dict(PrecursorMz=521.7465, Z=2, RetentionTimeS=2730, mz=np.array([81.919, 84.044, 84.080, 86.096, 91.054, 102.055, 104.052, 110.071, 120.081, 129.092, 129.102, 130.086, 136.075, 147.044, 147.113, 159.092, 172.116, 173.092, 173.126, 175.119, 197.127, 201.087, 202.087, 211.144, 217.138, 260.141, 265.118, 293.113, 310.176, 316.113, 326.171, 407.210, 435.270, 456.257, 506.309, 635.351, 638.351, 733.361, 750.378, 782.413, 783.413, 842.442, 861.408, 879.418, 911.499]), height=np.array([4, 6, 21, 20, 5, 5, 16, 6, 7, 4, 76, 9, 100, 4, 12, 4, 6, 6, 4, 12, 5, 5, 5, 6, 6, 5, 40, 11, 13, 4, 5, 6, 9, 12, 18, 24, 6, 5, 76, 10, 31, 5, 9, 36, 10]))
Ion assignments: E-H2O immonium = 84.044, L/I immonium = 86.096, E immonium = 102.055, F immonium = 120.081, Y immonium = 136.075, int EA-CO = 173.092, y1 = 175.119, int EA = 201.087, a2 = 265.118, b2 = 293.113, int DEA = 316.113, y3 = 435.270, y4 = 506.309, y5 = 635.351, y6 = 750.378, y7-H2O = 861.408, y7 = 879.418
ID: YEDEAFLR - very high
Mods: none; Molecular formula: C47H67N11O16; Matched intensity: 56%; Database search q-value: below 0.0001; Source protein: K Homology domain-containing protein (TGME49_209210, S8FEY2); Observed mass: 1041.478 Da; Order not fixed by the main ion series: F6-L7

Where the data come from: The sample derives from Toxoplasma gondii ME49. The sample: strain: ME49; extract: in-gel tryptic digest. The digestion used trypsin. The instrument used was Orbitrap Eclipse.